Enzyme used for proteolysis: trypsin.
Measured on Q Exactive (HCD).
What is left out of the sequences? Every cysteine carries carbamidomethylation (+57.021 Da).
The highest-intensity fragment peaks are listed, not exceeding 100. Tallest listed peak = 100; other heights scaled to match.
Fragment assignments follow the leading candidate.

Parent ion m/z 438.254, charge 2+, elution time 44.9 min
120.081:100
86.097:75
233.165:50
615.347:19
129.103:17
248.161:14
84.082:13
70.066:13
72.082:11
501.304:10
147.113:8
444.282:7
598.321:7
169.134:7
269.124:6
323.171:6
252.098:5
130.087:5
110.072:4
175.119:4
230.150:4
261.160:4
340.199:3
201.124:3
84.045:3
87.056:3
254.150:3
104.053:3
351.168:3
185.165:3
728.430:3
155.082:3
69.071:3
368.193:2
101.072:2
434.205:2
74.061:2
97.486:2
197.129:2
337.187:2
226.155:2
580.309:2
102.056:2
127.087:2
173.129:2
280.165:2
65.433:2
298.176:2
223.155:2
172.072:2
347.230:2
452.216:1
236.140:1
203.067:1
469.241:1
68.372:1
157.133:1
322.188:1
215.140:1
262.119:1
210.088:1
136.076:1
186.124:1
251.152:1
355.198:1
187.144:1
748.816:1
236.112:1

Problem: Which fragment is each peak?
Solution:
147.113  y1
248.161  y2
347.230  y3
444.282  y4
501.304  y5
615.347  y6
728.430  y7
261.160  b2
129.103  y1-18
130.087  y1-17
230.150  y2-18
598.321  y6-17
233.165  a2
127.087  int(GP-28)
155.082  int(GP)
169.134  int(PV-28)
172.072  int(NG)
173.129  int(VT-28)
197.129  int(PV)
201.124  int(VT)
254.150  int(GPV)
269.124  int(NGP)
280.165  int(PVT-18)
298.176  int(PVT)
355.198  int(GPVT)
368.193  int(NGPV)
70.066  imm P
72.082  imm V
74.061  imm T
84.082  imm K-17
86.097  imm L/I
87.056  imm N
120.081  imm F

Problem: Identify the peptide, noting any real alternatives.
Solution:
1) FINGPVTK: 0.99

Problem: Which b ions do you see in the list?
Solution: b2.